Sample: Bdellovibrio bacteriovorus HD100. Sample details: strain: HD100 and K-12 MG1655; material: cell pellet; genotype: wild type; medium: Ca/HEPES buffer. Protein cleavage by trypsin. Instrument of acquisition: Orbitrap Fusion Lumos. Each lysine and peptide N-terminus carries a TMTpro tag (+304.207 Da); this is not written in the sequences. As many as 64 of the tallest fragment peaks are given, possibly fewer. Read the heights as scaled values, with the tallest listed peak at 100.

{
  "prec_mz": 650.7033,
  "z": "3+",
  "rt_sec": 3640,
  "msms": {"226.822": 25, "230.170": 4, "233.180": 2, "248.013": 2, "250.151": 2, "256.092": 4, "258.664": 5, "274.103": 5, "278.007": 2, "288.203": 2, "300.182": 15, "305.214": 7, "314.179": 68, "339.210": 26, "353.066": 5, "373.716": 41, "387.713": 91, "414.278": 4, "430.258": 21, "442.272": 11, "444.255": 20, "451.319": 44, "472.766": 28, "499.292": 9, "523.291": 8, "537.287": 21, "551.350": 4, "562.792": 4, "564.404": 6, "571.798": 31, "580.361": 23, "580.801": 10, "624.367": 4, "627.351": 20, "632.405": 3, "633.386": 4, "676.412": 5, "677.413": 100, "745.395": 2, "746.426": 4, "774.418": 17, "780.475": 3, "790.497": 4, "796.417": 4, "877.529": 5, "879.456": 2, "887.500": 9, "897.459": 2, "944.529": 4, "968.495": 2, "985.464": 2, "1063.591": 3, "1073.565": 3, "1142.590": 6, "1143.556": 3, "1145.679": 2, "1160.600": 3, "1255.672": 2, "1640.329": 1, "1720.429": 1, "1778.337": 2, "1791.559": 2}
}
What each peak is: y1+ +K at 451.319, y2+ +E at 580.361, y3+ +P at 677.413, y3++ at 339.210, y4+ +L at 790.497, y5+ +S at 877.529, y7+ +GE at 1063.591, b1+ +H at 442.272, b2+ +G at 499.292, b2++ at 250.151, b3+ +Q at 627.351, b3++ at 314.179, b4+ +F at 774.418, b4++ at 387.713, b5+ +L at 887.500, b5++ at 444.255, b6+ +G at 944.529, b6++ at 472.766, b7+ +E at 1073.565, b7++ at 537.287, b8+ +S at 1160.600, b8++ at 580.801, y5-H2O++ at 430.258, y7-H2O++ at 523.291, b8-H2O+ at 1142.590, b8-H2O++ at 571.798, b9-H2O+ at 1255.672, a1+ at 414.278, a4+ at 746.426, int GES-H2O at 256.092, int GES at 274.103, intact tag at 305.214
Best match: HGQFLGESLPEK
Chance of being right: 99%
Theoretical neutral mass: 1949.0868 Da | Precursor error: +0.7 ppm | Matched intensity: 79% | Backbone bonds with an ion: 11 of 11 | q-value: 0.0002 | Taxon: Bdellovibrio bacteriovorus | Measured neutral mass: 1949.088 Da | Stretches of unproven order: none